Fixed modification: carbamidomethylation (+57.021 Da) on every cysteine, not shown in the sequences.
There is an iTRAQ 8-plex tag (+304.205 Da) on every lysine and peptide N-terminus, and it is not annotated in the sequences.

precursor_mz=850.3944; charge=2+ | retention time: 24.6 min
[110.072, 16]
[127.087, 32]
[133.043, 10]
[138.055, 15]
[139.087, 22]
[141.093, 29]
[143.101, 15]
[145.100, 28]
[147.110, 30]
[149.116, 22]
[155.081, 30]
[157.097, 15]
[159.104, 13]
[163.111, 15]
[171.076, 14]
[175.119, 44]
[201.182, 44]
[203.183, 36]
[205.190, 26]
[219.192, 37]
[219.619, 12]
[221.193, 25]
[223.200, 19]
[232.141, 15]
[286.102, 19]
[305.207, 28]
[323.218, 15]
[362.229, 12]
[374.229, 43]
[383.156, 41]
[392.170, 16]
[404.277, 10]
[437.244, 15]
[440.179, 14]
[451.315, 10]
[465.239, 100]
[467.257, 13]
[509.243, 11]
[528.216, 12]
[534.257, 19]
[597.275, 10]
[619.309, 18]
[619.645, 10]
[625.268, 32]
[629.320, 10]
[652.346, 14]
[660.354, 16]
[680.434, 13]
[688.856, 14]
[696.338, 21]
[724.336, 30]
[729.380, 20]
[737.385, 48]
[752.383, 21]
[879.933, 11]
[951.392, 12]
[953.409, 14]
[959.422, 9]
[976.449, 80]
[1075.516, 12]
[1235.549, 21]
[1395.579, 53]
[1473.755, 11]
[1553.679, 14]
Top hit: CCVPTGTVECGR
Conf.: 0.99
Also possible: n/a
Modified residues: only the fixed ones | Elemental formula: C60[13C]7H114N21[15N]O23S3 | Cleavages seen: 6 of 11 | Species: Penaeus vannamei | Residues whose order the peaks leave open: P4-E9
Matched peaks:
m/z 133.043: immonium C(cam)
m/z 175.119: y1
m/z 232.141: y2
m/z 392.170: y3
m/z 437.244: a1
m/z 465.239: b1
m/z 597.275: a2
m/z 625.268: b2
m/z 696.338: a3
m/z 724.336: b3
m/z 959.422: y9-NH3
m/z 976.449: y9
m/z 1075.516: y10
m/z 1235.549: y11

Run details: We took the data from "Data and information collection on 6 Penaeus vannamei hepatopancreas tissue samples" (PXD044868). The sample originates from Penaeus vannamei. Sample conditions: material: hepatopancreas; treatment: white spot syndrome virus infection; time: 12 h post infection. Protease used: trypsin. Acquisition was done on Q Exactive HF.